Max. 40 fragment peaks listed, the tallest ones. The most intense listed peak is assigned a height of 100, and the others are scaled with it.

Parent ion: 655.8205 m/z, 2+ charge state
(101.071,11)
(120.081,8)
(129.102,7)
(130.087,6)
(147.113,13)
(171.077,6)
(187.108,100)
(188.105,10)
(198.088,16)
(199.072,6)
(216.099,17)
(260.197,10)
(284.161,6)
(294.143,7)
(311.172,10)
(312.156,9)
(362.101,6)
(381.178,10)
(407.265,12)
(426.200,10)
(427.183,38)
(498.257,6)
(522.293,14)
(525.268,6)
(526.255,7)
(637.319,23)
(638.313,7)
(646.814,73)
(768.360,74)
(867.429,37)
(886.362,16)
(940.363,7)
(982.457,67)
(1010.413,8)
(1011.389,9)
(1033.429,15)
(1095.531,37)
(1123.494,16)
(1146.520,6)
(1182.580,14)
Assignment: QSIDVMDDFLK
Reliability: almost certain
Mods: none
Chemical formula: C57H91N13O20S
Calculated mass: 1309.6224 Da
Precursor mass error: +3.1 ppm
Share of listed intensity explained: 76%
Bonds covered: 10 of 10
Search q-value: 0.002
Observed mass: 1309.626 Da
Order not shown by the fragments: none
Identified fragments:
101.07: a1
120.08: imm(F)
129.10: y1-H2O
130.09: y1-NH3
147.11: y1
188.11: a2
198.09: b2-H2O
199.07: b2-NH3
216.10: b2
260.20: y2
311.17: b3-H2O
312.16: b3-NH3
362.10: int(MDD)
407.27: y3
426.20: b4-H2O
427.18: b4-NH3
522.29: y4
525.27: b5-H2O
526.26: b5-NH3
637.32: y5
646.81: parent-H2O²⁺
768.36: y6
867.43: y7
886.36: b8-H2O
982.46: y8
1033.43: b9-H2O
1095.53: y9
1146.52: b10-H2O
1182.58: y10

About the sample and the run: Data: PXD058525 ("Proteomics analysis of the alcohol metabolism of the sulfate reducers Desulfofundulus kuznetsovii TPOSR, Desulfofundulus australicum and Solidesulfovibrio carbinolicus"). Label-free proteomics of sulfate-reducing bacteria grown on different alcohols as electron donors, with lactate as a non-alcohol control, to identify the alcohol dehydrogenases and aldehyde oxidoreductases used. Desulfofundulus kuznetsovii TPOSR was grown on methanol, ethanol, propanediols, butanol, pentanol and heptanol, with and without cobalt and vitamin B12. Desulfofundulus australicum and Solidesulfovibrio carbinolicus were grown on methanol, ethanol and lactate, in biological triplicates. The sample: organism: Desulfofundulus kuznetsovii; strain: TPOSR; material: cells; genotype: wild type; treatment: electron donor: lactate (control); dose: 20 mM; time: mid-exponential phase; setting: 55 °C. The digesting enzyme was trypsin. How were the spectra acquired? On Orbitrap Exploris 480, using HCD.